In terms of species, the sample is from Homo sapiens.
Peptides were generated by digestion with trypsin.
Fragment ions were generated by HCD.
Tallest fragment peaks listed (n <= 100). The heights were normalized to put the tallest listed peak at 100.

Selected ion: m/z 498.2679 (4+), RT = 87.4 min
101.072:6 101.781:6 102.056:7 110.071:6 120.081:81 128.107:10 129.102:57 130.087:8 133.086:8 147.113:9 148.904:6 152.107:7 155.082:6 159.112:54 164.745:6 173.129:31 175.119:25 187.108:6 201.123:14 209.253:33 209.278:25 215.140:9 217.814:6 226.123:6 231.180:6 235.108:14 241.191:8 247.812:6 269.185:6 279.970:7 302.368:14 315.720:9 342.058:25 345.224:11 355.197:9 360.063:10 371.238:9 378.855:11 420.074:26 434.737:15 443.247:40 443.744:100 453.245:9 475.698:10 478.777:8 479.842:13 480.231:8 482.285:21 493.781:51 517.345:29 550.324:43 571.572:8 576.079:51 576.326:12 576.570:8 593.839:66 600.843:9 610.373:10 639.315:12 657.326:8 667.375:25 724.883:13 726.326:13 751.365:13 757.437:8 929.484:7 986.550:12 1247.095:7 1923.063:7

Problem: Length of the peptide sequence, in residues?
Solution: 18 amino acid residues.

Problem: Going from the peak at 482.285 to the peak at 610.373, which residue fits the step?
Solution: The residue mass of lysine (K) is 128.095, which matches the gap of 128.088.

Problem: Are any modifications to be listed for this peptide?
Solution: No modifications to list.

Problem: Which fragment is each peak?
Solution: y1 (175.119) | y3 (345.224) | y4 (482.285) | y5 (610.373) | y6 (757.437) | y8 (986.550) | y8 2+ (493.781) | y9 2+ (550.324) | y10 2+ (593.839) | y11 2+ (667.375) | y12 2+ (724.883) | b7 (657.326) | y7-NH3 2+ (434.737) | b5-H2O (453.245) | b7-H2O (639.315) | a1 (101.072) | imm(H) (110.071) | imm(F) (120.081)

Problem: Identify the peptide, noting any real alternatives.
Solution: QASLAADFSITQFKHLGR (prob. 99%)

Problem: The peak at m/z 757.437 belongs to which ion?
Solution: m/z 757.437: y6, the last 6 residues (FKHLGR), charge 1+.

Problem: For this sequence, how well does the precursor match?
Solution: The computed m/z is 498.2681; the error is therefore -0.4 ppm.

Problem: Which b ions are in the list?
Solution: b7.